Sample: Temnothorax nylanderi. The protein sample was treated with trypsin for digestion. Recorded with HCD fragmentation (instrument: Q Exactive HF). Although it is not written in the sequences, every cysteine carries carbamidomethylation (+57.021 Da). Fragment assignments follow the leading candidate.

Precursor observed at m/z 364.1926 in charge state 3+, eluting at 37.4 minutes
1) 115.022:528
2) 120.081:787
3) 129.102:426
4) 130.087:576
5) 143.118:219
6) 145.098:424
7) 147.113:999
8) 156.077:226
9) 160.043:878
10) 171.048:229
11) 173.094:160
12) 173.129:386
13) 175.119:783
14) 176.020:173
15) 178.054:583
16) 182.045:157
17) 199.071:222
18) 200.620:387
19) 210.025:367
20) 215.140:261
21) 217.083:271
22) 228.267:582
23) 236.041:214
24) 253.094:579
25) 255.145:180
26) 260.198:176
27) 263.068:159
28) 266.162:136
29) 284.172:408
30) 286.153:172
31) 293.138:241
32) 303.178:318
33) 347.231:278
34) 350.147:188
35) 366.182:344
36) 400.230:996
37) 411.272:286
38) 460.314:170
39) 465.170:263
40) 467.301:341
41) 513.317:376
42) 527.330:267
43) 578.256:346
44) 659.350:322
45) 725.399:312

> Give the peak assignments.
| m/z | ion |
|---|---|
| 175.119 | y1 |
| 303.178 | y2 |
| 400.230 | y3 |
| 200.620 | y3(2+) |
| 513.317 | y4 |
| 725.399 | y6 |
| 366.182 | b3 |
| 578.256 | b5 |
| 286.153 | y2-NH3 |
| 350.147 | int DHP |

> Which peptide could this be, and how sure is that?
#1 LDHPDIPQR, probability 0.99

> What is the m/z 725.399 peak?
m/z 725.399 is identified as y6, representing the last 6 residues (PDIPQR), charge 1+.

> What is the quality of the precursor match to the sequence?
Theory gives m/z 364.1928; the error is then -0.7 ppm.

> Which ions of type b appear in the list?
b3 and b5.

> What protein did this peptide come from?
Fatty acid synthase (LOC112463257, A0A6J1QTV7, Temnothorax curvispinosus), residues 58 to 66 (not unique: other genes encoding it, 1).